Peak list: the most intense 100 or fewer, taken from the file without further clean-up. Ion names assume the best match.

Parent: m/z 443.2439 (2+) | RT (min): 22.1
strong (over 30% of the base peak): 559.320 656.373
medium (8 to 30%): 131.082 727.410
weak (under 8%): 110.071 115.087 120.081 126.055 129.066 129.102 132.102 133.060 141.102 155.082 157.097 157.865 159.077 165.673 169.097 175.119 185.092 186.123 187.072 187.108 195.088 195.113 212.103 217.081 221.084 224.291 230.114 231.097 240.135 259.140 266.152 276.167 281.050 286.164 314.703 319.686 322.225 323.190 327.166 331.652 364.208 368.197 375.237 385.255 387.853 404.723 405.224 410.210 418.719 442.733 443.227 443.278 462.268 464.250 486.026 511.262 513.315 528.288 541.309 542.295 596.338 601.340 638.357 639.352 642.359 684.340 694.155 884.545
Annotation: 175.119 y1 +R, 276.167 y2 +T, 375.237 y3 +V, 462.268 y4 +S, 559.320 y5 +P, 656.373 y6 +P, 727.410 y7 +A, 364.208 y7^2+, 159.077 b2 +SA, 230.114 b3 +A, 327.166 b4 +P, 259.140 y2-NH3, 541.309 y5-H2O, 542.295 y5-NH3, 638.357 y6-H2O, 639.352 y6-NH3, 319.686 y6-H2O^2+, 212.103 b3-H2O, 131.082 a2, 141.102 int AP-CO, 157.097 int PS-CO, 169.097 int AP, 185.092 int PS, 187.108 int SV, 195.113 int PP, 240.135 int AAP, 266.152 int APP
Possible peptides:
1. SAAPPSVTR	probable, 95%
Elemental formula: C37H64N12O13; Calculated monoisotopic mass: 884.4716 Da; Error: +1.9 ppm; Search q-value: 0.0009; Taxon: Homo sapiens; Measured neutral mass: 884.473 Da

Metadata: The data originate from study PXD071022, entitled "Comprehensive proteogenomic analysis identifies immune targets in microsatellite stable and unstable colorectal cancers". Sampled organism(s): Homo sapiens. Experimental condition: material: primary tumor tissue (colon); clinical group: colorectal adenocarcinoma; extract: HLA class I peptides (W6/32 immunoprecipitation). These are peptides measured without any protease digest. Measurements were performed with Orbitrap Ascend as the instrument.